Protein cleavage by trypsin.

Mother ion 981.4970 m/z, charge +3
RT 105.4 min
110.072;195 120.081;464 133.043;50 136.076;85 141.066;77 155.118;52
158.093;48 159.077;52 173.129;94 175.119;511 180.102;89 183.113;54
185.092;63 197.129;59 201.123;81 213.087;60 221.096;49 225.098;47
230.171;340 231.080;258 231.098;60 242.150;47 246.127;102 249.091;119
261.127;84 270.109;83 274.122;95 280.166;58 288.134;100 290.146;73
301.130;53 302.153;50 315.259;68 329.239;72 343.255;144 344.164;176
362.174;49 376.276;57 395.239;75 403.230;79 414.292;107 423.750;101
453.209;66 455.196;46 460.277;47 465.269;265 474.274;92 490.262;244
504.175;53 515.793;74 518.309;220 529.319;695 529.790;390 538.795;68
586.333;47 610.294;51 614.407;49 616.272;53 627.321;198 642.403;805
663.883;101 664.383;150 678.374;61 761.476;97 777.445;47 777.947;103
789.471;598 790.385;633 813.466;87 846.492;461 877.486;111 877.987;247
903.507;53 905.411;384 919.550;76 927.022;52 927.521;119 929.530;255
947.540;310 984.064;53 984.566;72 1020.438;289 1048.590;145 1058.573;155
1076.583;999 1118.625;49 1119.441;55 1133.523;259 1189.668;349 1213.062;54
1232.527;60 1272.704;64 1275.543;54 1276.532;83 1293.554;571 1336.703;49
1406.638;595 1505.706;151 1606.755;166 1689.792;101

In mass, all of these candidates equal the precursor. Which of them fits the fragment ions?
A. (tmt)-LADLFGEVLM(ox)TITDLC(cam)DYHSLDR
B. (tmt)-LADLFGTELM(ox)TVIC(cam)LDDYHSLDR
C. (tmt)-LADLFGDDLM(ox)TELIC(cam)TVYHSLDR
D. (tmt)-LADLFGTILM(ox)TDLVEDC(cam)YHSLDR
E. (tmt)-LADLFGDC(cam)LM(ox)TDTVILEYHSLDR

B, (tmt)-LADLFGTELM(ox)TVIC(cam)LDDYHSLDR.

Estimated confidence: 0.90
Fragment assignments: 175.12 [y1]; 290.15 [y2]; 403.23 [y3]; 490.26 [y4]; 627.32 [y5]; 790.39 [y6]; 905.41 [y7]; 453.21 [y7++]; 1020.44 [y8]; 1133.52 [y9]; 1293.55 [y10]; 1406.64 [y11]; 1505.71 [y12]; 1606.76 [y13]; 343.26 [b1]; 414.29 [b2]; 529.32 [b3]; 642.40 [b4]; 789.47 [b5]; 846.49 [b6]; 947.54 [b7]; 1076.58 [b8]; 1189.67 [b9]; 1336.70 [b10]; 158.09 [y1-NH3]; 610.29 [y5-NH3]; 1275.54 [y10-H2O]; 1276.53 [y10-NH3]; 1689.79 [y14-CH4SO]; 929.53 [b7-H2O]; 1058.57 [b8-H2O]; 1272.70 [b10-CH4SO]; 315.26 [a1]; 614.41 [a4]; 761.48 [a5]; 919.55 [a7]; 1048.59 [a8]; 141.07 [int(GT-H2O)]; 159.08 [int(GT)]; 173.13 [int(TV-CO)]; 183.11 [int(TV-H2O)]; 201.12 [int(TV)]; 213.09 [int(TE-H2O)]; 221.10 [int(M(ox)T-CO)]; 225.10 [int(HS)]; 231.08 [int(M(ox)T-H2O)]; 231.10 [int(TE)]; 246.13 [int(IC(cam)-CO)]; 249.09 [int(M(ox)T)]; 261.13 [int(LM(ox))]; 274.12 [int(IC(cam))]; 301.13 [int(YH)]; 344.16 [int(LM(ox)T-H2O)]; 362.17 [int(LM(ox)T)]; 504.18 [int(C(cam)LDD)]; 110.07 [imm(H)]; 120.08 [imm(F)]; 133.04 [imm(C(cam))]; 136.08 [imm(Y)]; 230.17 [whole tag]